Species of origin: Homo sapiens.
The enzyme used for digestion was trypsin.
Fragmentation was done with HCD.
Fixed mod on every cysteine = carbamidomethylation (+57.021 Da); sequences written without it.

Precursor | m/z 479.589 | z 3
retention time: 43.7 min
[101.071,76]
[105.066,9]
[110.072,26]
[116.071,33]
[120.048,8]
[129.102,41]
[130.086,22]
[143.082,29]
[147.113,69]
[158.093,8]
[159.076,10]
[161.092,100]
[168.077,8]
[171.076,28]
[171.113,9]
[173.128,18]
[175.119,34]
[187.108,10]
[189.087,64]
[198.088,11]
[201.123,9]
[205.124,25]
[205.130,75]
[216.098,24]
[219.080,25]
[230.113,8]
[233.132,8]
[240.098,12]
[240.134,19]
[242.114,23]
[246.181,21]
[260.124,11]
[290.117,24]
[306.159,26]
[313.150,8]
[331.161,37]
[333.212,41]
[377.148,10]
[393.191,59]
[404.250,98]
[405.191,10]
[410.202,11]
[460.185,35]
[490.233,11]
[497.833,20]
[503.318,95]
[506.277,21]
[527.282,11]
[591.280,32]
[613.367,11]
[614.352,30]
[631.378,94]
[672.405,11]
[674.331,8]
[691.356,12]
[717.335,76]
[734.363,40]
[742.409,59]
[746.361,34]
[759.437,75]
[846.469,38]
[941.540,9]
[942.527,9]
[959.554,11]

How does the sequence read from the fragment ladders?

Given a precursor m/z of 479.589 and a charge of 3+, the neutral mass equals 1435.745 Da.

y fragments, read from the C-terminus, starting with one water and one proton (19.018):
y1 147.113: +128.095 = K
y2 246.181: +99.068 = V
y3 333.212: +87.031 = S
y4 404.250: +71.038 = A
y5 503.318: +99.068 = V
y6 631.378: +128.060 = Q
y7 759.437: +128.059 = Q
y8 846.469: +87.032 = S
y9 959.554: +113.085 = L/I
Going from the last y ion to the whole peptide (MH+): 477.20 = residues not identified by this step

b series read N-terminus first; origin at a proton (1.007):
b2 189.087: +188.080 = tentatively G + M, or S + T, order unknown
b3 260.124: +71.037 = A
b4 331.161: +71.037 = A
b6 591.280: +260.119 = tentatively L/I + M(+15.99), or P + Y, order unknown

Across the two ladders, b 331.161 to the complement of y 959.554: 147.04 = M(+15.99)

These steps get as far as <188.080>AAM[+15.9949]LSQQVASVK, leaving the gaps open. Each L may be isoleucine.

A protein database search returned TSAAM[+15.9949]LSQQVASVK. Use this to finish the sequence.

188.080 Da is TS, whose residues add up to 188.080.
Total: 1435.734 Da calculated, 1435.745 Da from the precursor.

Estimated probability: 99%
Annotated peaks:
mz,ion
147.113,y1
246.181,y2
333.212,y3
404.250,y4
503.318,y5
631.378,y6
759.437,y7
846.469,y8
959.554,y9
189.087,b2
260.124,b3
331.161,b4
591.280,b6
129.102,y1-18
130.086,y1-17
613.367,y6-18
614.352,y6-17
742.409,y7-17
941.540,y9-18
942.527,y9-17
171.076,b2-18
242.114,b3-18
313.150,b4-18
460.185,b5-18
527.282,b6-64
161.092,a2
143.082,int(AA)
159.076,int(SA)
171.113,int(VA)
173.128,int(LS-28)
187.108,int(SV)
198.088,int(SQ-18)
201.123,int(LS)
216.098,int(SQ)
219.080,int(AM[+15.9949])
230.113,int(SAA)
290.117,int(AAM[+15.9949])
377.148,int(SAAM[+15.9949])
101.071,imm Q